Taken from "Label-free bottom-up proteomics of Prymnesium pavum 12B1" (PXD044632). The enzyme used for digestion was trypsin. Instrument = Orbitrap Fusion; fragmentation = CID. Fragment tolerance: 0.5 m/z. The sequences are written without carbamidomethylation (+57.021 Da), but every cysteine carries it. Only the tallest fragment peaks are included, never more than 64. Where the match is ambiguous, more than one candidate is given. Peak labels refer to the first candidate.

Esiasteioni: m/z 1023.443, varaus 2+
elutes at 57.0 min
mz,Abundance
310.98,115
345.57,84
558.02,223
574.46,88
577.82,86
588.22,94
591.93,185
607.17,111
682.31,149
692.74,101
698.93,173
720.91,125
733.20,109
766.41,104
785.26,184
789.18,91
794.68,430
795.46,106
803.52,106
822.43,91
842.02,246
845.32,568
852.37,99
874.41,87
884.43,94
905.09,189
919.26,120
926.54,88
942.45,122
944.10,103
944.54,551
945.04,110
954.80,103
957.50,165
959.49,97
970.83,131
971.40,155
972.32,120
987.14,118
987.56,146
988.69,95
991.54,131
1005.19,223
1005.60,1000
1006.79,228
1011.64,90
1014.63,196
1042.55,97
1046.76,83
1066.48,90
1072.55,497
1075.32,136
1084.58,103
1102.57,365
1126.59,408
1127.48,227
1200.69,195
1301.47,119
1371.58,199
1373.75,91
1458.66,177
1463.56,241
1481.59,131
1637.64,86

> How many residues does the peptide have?
Its length is 17 residues.

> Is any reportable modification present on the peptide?
Yes. Reportable: acetylation on the N-terminus.

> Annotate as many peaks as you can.
m/z 588.22: b5
m/z 682.31: y6
m/z 794.68: y13++
m/z 845.32: y7
m/z 926.54: y8-H2O
m/z 944.54: y8
m/z 1014.63: prec-H2O++
m/z 1072.55: y9
m/z 1084.58: b9-H2O
m/z 1102.57: b9
m/z 1200.69: y10
m/z 1458.66: y12

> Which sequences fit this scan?
[Acetyl]-ADDDEEEKKVYSYEGAR - near certain

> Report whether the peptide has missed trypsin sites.
Yes, 2; the enzyme did not cut after K8 and K9.